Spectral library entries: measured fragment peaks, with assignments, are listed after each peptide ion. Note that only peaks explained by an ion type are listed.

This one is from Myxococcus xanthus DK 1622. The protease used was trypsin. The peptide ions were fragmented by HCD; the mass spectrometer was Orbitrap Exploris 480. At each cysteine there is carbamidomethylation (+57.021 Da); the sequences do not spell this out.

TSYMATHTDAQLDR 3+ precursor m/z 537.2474
251.10 14 SY internal
267.12 37 YM-CO internal
290.15 7 y2+
295.11 19 YM internal
310.15 6 ATH internal
334.14 27 b3-H2O+
352.15 8 b3+
366.15 8 YMA internal
382.14 6 SYM internal
403.23 13 y3+
441.20 4 MATH internal
469.23 32 y8-H2O++
478.23 58 y8++
514.26 4 y4-NH3+
519.75 23 y9-H2O++
528.76 44 y9++
555.27 22 y10-H2O++
564.28 69 y10++
602.33 43 y5+
604.26 5 b11++
620.79 29 y11-H2O++
629.80 98 y11++
702.32 27 y12-H2O++
711.33 100 y12++
717.35 39 y6+
745.84 18 y13-H2O++
754.84 44 y13++
800.39 7 y7-H2O+
818.40 85 y7+
937.46 5 y8-H2O+
955.46 43 y8+
1056.51 24 y9+
1127.55 23 y10+
ID confidence: 0.99

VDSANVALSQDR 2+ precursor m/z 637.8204
273.12 6 y2-NH3+
284.12 9 b3-H2O+
285.16 3 ANV internal
290.15 3 y2+
302.14 10 b3+
355.16 8 b4-H2O+
372.19 4 SANV internal
373.17 3 b4+
388.15 5 DSAN internal
418.21 4 y3+
469.20 5 b5-H2O+
470.19 14 b5-NH3+
487.22 13 b5+
505.24 29 y4+
569.26 5 b6-NH3+
586.28 8 b6+
618.32 31 y5+
657.32 3 b7+
671.34 3 y6-H2O+
689.36 100 y6+
753.38 3 b8-NH3+
788.43 26 y7+
902.47 34 y8+
973.51 10 y9+
1060.54 16 y10+
1175.57 11 y11+
ID confidence: 0.99

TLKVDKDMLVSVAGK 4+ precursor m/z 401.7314
275.17 100 y3+
374.24 20 y4+
391.72 4 b7-H2O++
442.30 5 b4+
461.27 67 y5+
466.25 10 b8++
488.26 4 KDML internal
522.79 13 b9++
557.33 6 b5+
572.33 15 b10++
606.84 4 b11-H2O++
615.85 4 b11++
685.42 7 b6+
800.46 4 b7+
931.49 6 b8+
ID confidence: 0.99